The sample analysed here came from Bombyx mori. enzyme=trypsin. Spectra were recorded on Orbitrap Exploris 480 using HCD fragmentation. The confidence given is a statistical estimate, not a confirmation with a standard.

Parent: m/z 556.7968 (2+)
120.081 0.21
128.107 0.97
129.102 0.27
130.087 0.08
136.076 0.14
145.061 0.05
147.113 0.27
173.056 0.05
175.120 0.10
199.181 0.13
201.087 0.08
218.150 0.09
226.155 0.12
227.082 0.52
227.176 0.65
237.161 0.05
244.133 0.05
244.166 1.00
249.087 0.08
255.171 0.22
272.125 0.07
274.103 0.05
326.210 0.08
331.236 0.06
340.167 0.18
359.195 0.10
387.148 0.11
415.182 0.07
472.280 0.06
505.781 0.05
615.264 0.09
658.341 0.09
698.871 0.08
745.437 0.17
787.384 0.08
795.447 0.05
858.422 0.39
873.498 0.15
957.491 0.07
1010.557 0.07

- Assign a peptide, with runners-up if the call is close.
  #1 (ac)-IVAEADIDPK (85%)

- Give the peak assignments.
  244.166 is y2, 128.107 is a1, 227.176 is a2, 858.422 is y8, 129.102 is y1-H2O, 147.113 is y1, 255.171 is b2, 226.155 is y2-H2O, 359.195 is y3, 658.341 is y6, 130.087 is y1-NH3, 201.087 is int. AE, 787.384 is y7, 326.210 is b3, 957.491 is y9, 415.182 is int. ADID, 272.125 is int. AEA, 472.280 is y4, 237.161 is b2-H2O

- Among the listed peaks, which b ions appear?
  b2 and b3.

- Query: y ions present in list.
  y1, y2, y3, y4, y6, y7, y8 and y9.